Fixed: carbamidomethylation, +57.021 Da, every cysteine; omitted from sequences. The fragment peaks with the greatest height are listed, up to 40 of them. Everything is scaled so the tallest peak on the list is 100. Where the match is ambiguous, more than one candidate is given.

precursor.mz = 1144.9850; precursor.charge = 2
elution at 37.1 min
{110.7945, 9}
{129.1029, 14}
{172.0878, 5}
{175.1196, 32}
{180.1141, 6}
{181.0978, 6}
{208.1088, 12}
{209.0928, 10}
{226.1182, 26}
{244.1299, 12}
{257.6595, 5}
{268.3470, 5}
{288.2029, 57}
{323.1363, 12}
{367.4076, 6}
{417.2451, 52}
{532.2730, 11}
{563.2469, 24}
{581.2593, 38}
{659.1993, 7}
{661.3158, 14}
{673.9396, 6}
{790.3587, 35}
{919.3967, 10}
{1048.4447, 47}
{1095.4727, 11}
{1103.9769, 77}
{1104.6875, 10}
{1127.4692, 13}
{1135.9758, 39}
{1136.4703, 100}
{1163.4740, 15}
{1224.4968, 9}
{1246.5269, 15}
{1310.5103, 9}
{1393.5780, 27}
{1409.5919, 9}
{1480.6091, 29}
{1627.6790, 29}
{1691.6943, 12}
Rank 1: QPDKEFSFM(ox)DEEEEDEIR (prob. 0.99)
Error: +5.6 ppm
Matched intensity: 74%
Backbone bonds with an ion: 12 of 17
Protein match: Cdc42 effector protein 4 (CDC42EP4, Q9H3Q1)
Residues: 338-355
Neutral mass: 2287.955 Da
Order not fixed by the main ion series: Q1-P2, D3-E5, F6-F8
Ion assignments: y1 175.1196; b2-H2O 208.1088; b2-NH3 209.0928; b2 226.1182; int(DK) 244.1299; y2 288.2029; b3-H2O 323.1363; y3 417.2451; y4 532.2730; b5-NH3 581.2593; y5 661.3158; y6 790.3587; y7 919.3967; y8 1048.4447; precursor-H2O²⁺ 1135.9758; precursor-NH3²⁺ 1136.4703; y9 1163.4740; b10-NH3 1224.4968; y10 1310.5103; y11-CH4SO 1393.5780; y12-CH4SO 1480.6091; y13-CH4SO 1627.6790; y13 1691.6943

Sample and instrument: Derived from Homo sapiens. Digest: trypsin. For these spectra the fragmentation method was HCD.